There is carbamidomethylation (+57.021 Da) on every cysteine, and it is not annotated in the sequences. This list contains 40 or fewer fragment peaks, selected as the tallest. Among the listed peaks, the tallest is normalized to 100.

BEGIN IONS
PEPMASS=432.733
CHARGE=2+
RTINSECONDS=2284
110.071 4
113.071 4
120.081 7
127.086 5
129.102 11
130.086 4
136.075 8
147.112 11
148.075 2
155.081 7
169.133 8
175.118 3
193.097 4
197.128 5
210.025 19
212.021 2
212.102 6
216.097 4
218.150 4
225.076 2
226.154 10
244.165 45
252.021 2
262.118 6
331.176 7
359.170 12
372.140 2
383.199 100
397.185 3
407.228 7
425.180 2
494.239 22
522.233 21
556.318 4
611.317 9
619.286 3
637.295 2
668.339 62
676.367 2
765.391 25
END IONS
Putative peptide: VPGGFYPK
Estimated confidence: almost certain
Formula: C43H61N9O10
Calculated monoisotopic mass: 863.4541 Da
Matched intensity: 80%
Stretches of unproven order: G4-F5
Matched peaks: 120.081 immonium F, 127.086 internal PG-CO, 129.102 y1-H2O, 130.086 y1-NH3, 136.075 immonium Y, 147.112 y1, 155.081 internal PG, 169.133 a2, 197.128 b2, 212.102 internal PGG, 226.154 a3, 244.165 y2, 262.118 internal GGF, 359.170 internal PGGF, 383.199 y7²⁺, 407.228 y3, 425.180 internal GGFY, 522.233 internal PGGFY, 611.317 y5, 619.286 internal PGGFYP, 668.339 y6, 765.391 y7

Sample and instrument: Sample conditions: organism: Brassica napus; material: rapeseed protein isolate; extract: alkaline extraction, acid precipitation, soluble at pH 7.2, ultrafiltration 3 kDa. The protease here was trypsin. Fragmentation was carried out by HCD, with Orbitrap Exploris 480 as the instrument.